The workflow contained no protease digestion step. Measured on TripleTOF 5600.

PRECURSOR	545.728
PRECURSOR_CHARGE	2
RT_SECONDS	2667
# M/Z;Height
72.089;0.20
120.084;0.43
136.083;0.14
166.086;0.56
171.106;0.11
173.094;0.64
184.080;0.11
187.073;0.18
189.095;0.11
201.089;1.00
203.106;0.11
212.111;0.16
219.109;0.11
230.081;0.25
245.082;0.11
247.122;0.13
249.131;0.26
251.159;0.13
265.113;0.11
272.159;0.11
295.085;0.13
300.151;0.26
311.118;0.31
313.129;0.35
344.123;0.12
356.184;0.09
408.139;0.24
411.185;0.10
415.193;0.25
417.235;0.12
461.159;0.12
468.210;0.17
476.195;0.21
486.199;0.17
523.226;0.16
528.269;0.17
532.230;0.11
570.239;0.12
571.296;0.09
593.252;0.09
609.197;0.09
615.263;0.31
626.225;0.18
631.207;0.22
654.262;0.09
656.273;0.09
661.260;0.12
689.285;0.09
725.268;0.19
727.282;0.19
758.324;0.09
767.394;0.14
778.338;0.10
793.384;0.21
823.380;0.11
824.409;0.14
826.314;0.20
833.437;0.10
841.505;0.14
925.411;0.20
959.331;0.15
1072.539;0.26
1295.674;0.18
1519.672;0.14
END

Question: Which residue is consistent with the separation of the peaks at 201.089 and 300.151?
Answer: Gap 99.062: valine (V), residue mass 99.068.

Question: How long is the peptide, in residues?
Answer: The peptide has 9 residues.

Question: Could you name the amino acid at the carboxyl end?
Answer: Phenylalanine, i.e. F.

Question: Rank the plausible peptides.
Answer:
#1 AEVADEYM[+15.9949]F (99%)

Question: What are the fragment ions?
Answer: b2 201.089; a2 173.094; y1 166.086; b6 615.263; b3 300.151; int(DEY) 408.139; b5-H2O 468.210; a3 272.159; b7 778.338

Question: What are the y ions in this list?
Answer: y1.

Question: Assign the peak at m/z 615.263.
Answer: That peak, m/z 615.263, is b6: the first 6 residues (AEVADE), charge 1+.

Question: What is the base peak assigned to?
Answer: Peak m/z 201.089 -> b2: the first 2 residues (AE), charge 1+.